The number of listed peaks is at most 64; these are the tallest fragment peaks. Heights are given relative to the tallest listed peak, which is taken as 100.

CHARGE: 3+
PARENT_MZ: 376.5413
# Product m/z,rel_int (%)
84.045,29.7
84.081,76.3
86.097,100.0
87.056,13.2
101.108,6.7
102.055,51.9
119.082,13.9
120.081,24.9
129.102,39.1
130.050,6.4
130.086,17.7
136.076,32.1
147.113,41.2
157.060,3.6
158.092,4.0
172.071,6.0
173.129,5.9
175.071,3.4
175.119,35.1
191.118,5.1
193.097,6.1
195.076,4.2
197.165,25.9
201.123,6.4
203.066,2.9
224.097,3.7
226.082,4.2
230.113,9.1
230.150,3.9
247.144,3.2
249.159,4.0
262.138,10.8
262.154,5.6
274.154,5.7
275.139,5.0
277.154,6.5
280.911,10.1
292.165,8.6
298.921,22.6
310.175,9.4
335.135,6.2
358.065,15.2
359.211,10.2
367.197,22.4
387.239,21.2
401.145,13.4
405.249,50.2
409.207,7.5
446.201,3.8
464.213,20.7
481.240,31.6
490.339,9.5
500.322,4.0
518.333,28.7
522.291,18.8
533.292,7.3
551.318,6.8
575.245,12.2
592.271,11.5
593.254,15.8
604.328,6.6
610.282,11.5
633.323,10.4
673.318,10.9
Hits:
1. KYLLENGYK: 99%
Modifications: none | Precursor error: -0.2 ppm | Intensity explained: 67% | Backbone bonds with an ion: 7 of 8 | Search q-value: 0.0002 | Species: Nitrososphaera viennensis | Neutral mass: 1126.602 Da | Order not fixed by the main ion series: K1-Y2
Assigned peaks: imm E-H2O at 84.045, imm K-NH3 at 84.081, imm L/I at 86.097, imm N at 87.056, a1 at 101.108, imm E at 102.055, y1-H2O at 129.102, y1-NH3 at 130.086, imm Y at 136.076, y1 at 147.113, int(NG) at 172.071, int(YL-CO) at 249.159, b2-H2O at 274.154, b2-NH3 at 275.139, int(YL) at 277.154, b2 at 292.165, y2 at 310.175, int(NGY) at 335.135, y3 at 367.197, b3-H2O at 387.239, b3 at 405.249, y4-NH3 at 464.213, y4 at 481.240, a4 at 490.339, b4-H2O at 500.322, b4 at 518.333, y5-H2O at 592.271, y5-NH3 at 593.254, y5 at 610.282

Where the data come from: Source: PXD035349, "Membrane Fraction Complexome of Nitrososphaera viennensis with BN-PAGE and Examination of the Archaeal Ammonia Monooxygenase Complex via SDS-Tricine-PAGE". The sample was obtained from Nitrososphaera viennensis EN76. Sample details: strain: EN76; material: membrane fraction; medium: freshwater medium with ammonium chloride and pyruvate; setting: continuous bioreactor culture; extract: n-dodecyl-beta-D-maltoside solubilised membrane proteins, gel bands. For digestion, trypsin was used. MS used: Q Exactive HF. Multiply charged fragments may be listed at their singly charged m/z, since the data were charge-deconvoluted.